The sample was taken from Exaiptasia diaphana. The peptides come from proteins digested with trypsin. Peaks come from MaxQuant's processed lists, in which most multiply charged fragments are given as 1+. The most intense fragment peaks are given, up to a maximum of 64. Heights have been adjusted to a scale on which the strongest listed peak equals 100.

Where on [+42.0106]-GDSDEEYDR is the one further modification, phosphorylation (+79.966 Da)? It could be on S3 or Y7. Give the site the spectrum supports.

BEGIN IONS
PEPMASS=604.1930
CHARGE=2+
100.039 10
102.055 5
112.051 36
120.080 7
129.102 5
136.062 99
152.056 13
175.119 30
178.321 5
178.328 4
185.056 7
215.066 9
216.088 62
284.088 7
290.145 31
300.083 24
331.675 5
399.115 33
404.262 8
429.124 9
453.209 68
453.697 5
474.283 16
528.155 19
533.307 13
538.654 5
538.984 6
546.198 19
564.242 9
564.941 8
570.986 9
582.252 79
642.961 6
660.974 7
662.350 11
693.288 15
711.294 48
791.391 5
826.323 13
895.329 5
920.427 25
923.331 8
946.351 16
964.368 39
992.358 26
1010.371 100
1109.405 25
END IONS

y3 at 453.209, y4 at 582.252 and y5 at 711.294 can be matched with the modification on S3, but not with it on Y7. Position of the modification: S3. Written out: [+42.0106]-GDS[+79.9663]DEEYDR.

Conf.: confident
Marked peaks: y1 +R = 175.119, y2 +D = 290.145, y3 +Y = 453.209, y4 +E = 582.252, y5 +E = 711.294, y6 +D = 826.323, b1 +[+42.0106]-G = 100.039, b2 +D = 215.066, y4-H2O = 564.242, y5-H2O = 693.288, y8-H3PO4 = 1010.371, b3-H3PO4 = 284.088, b4-H3PO4 = 399.115, b5-H3PO4 = 528.155, imm(E) = 102.055